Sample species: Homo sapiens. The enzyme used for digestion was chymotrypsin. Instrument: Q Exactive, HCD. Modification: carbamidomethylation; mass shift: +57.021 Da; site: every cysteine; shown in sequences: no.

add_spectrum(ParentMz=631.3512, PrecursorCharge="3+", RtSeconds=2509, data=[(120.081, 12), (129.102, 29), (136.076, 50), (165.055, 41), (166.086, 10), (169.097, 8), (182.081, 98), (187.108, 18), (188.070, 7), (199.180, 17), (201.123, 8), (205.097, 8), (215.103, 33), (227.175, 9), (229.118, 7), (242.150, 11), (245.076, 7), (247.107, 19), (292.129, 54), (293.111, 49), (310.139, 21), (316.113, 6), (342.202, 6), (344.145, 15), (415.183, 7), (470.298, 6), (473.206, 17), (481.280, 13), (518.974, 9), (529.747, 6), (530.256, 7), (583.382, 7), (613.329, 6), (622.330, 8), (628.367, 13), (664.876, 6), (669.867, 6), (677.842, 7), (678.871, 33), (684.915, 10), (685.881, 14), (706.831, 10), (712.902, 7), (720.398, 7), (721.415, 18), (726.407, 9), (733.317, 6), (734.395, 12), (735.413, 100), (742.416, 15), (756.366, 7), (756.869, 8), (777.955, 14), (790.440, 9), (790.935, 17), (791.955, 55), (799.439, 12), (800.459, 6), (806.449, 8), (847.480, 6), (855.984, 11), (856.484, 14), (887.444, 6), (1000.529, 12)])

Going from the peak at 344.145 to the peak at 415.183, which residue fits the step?
The spacing of 71.038 matches alanine (A), whose residue mass is 71.037.

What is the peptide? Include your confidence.
VDEASKKEIKDILIQY
P(correct): 0.99
Lower-ranked matches: none found

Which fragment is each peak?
{"735.413": "b13++", "182.081": "y1+", "791.955": "b14++", "292.129": "y2-H2O+", "136.076": "Imm-Y", "293.111": "y2-NH3+", "678.871": "b12++", "215.103": "b2+", "310.139": "y2+", "187.108": "a2+", "199.180": "internal IL-CO", "344.145": "b3+", "856.484": "b15++ iso1", "1000.529": "b9+", "242.150": "internal IQ", "855.984": "b15++", "726.407": "b13-H2O++", "227.175": "internal IL", "622.330": "b11++", "201.123": "internal DI-CO", "245.076": "internal DE", "415.183": "b4+", "229.118": "internal DI", "613.329": "b11-H2O++", "887.444": "b8+", "342.202": "internal DIL", "669.867": "b12-H2O++", "470.298": "internal IKDI", "316.113": "internal DEA"}

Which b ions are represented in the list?
b2, b3, b4, b8, b9, b11, b12, b13, b14 and b15.